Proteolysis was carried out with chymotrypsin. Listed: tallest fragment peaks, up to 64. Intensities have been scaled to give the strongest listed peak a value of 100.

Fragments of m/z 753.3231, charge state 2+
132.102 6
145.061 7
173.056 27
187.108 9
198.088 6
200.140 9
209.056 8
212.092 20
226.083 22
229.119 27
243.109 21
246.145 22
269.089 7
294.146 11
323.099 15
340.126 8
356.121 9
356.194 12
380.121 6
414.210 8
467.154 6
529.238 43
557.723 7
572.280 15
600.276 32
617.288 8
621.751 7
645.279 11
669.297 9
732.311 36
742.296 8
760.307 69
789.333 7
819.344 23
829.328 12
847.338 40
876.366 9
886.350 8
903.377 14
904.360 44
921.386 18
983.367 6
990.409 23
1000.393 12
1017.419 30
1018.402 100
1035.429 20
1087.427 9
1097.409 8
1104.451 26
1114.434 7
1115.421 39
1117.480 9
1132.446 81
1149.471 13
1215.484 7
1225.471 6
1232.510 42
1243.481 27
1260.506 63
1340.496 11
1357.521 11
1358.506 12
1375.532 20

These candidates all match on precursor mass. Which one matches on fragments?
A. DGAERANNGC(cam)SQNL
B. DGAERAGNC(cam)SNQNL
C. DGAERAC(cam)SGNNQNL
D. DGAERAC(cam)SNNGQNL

C, which is DGAERAC(cam)SGNNQNL.

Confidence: very strong
Ion assignments: 132.102 = y1, 246.145 = y2, 173.056 = b2, 529.238 = b5, 600.276 = b6, 760.307 = b7, 847.338 = b8, 904.360 = b9, 1018.402 = b10, 1132.446 = b11, 1260.506 = b12, 229.119 = y2-NH3, 356.194 = y3-H2O, 226.083 = b3-H2O, 742.296 = b7-H2O, 829.328 = b8-H2O, 886.350 = b9-H2O, 1000.393 = b10-H2O, 1114.434 = b11-H2O, 1115.421 = b11-NH3, 557.723 = b11-H2O++, 1243.481 = b12-NH3, 621.751 = b12-H2O++, 1357.521 = b13-NH3, 145.061 = a2, 572.280 = a6, 732.311 = a7, 819.344 = a8, 876.366 = a9, 990.409 = a10, 1104.451 = a11, 1232.510 = a12, 243.109 = int NQ, 414.210 = int GAER